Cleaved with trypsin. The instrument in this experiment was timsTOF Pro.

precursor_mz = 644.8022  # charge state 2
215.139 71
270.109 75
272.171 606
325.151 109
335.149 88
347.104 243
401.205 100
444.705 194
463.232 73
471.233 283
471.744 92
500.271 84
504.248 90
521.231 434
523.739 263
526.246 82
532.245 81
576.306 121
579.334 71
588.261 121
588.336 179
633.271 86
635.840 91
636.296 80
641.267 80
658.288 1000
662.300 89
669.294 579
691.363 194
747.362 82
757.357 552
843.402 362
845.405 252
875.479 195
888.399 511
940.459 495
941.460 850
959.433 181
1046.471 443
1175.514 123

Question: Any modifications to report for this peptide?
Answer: Yes, record carbamidomethylation on C9.

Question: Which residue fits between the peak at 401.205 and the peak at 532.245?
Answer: It works out to 131.040, which fits methionine (M) (residue mass 131.040).

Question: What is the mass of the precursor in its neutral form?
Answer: The calculation (m/z − 1.00728) × 2 returns 1287.590 Da.

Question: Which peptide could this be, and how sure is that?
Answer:
1) LESAMVHWC(+57.02)R, 0.99

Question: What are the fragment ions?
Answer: 215.139 = a2; 335.149 = y2; 401.205 = b4; 444.705 = y6++; 504.248 = a5; 521.231 = y3; 523.739 = y8++; 532.245 = b5; 588.261 = y9++; 641.267 = y4-NH3; 658.288 = y4; 757.357 = y5; 888.399 = y6; 959.433 = y7; 1046.471 = y8; 1175.514 = y9

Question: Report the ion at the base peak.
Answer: m/z 658.288 is labelled y4, which refers to the last 4 residues (HWCR), charge 1+.